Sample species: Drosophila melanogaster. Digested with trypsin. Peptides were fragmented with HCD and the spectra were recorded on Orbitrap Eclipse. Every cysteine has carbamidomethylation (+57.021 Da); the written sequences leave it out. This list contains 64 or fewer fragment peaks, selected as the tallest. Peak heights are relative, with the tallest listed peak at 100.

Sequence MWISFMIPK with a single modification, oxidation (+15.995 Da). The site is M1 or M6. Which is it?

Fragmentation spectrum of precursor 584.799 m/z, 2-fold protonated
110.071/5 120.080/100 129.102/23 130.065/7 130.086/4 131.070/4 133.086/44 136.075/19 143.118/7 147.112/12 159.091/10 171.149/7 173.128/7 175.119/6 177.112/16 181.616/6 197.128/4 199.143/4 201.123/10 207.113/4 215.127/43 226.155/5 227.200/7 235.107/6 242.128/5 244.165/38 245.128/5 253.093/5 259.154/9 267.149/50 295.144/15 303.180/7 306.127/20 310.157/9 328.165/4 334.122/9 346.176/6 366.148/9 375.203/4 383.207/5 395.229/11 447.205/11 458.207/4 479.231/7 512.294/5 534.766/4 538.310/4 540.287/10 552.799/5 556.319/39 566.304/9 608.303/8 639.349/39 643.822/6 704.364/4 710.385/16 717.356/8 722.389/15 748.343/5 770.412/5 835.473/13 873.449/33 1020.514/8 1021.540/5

For b(3) at 447.205, y(6) at 722.389 and y(7) at 835.473, M1 gives a match and placement on M6 gives none. site: M1 | peptide: M[Oxidation]WISFMIPK.

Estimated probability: 99%
Marked peaks: 120.08 is imm(F), 129.10 is y(1)-H2O, 130.09 is y(1)-NH3, 147.11 is y(1), 159.09 is imm(W), 226.16 is y(2)-H2O, 244.17 is y(2), 306.13 is a(2), 334.12 is b(2), 366.15 is int. SFM, 383.21 is b(3)-CH4SO, 447.21 is b(3), 479.23 is int. ISFM, 552.80 is parent-CH4SO++, 722.39 is y(6), 748.34 is b(6)-CH4SO, 835.47 is y(7)